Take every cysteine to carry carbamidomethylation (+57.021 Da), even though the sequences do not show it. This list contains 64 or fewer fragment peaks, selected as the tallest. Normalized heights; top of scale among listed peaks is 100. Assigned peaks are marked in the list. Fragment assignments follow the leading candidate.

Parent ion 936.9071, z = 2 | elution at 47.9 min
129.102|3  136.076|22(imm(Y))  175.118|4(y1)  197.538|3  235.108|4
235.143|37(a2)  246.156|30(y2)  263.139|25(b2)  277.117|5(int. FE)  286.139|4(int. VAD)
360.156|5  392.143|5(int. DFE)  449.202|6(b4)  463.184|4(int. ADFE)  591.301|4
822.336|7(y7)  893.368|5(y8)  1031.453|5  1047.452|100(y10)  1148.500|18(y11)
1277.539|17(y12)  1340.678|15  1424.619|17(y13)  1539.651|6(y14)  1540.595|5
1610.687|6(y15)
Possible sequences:
- YVADFETPGACTAEDAR (very strong)
PTMs: only the fixed ones; Theoretical neutral mass: 1871.7996 Da; Precursor mass error: +0.0 ppm; Intensity explained: 88%; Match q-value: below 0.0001; Protein match: MRH domain-containing protein (PANT1444_LOCUS568, A0A7S0DXN5); Observed mass: 1871.800 Da; Residues the ladder does not order: Y1-V2, P8-G9, C11-D15

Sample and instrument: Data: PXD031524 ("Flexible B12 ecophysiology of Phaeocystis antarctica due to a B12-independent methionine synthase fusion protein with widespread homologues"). Organism(s): Phaeocystis antarctica. Cleavage enzyme: trypsin. For these measurements the instrument was Q Exactive.